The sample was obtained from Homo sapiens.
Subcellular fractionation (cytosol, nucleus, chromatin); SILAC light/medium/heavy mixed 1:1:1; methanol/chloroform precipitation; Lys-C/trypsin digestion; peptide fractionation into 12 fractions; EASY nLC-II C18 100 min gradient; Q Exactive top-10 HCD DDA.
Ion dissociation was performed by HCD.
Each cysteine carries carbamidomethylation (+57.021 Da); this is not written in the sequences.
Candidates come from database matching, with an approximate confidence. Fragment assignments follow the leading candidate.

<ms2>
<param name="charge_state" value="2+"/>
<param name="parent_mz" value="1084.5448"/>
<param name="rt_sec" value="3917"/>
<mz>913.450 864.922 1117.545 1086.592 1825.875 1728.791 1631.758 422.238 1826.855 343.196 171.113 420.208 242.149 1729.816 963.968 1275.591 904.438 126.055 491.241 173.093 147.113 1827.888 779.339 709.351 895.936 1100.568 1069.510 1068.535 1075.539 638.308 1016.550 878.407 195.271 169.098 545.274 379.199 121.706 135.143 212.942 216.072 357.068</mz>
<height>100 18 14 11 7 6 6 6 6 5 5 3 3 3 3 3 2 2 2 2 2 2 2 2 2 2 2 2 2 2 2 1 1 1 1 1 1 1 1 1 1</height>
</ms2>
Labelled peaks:
* 913.450 = y20 2+
* 864.922 = y19 2+
* 1117.545 = y12
* 1825.875 = y20
* 1631.758 = y18
* 422.238 = b5-H2O
* 343.196 = b4
* 171.113 = b2
* 420.208 = y4
* 242.149 = b3
* 963.968 = y21 2+
* 904.438 = y20-H2O 2+
* 491.241 = y5
* 173.093 = int(AT)
* 147.113 = y1
* 779.339 = y8
* 1075.539 = p-H2O 2+
* 638.308 = y14 2+
* 878.407 = y9
* 169.098 = int(AP)
* 379.199 = int(PPPS)
Proposed peptide: VAATPPPSTASAPAAVNSSASADK
Confidence: 0.99
Also possible: nothing close
Chemical formula: C91H150N26O35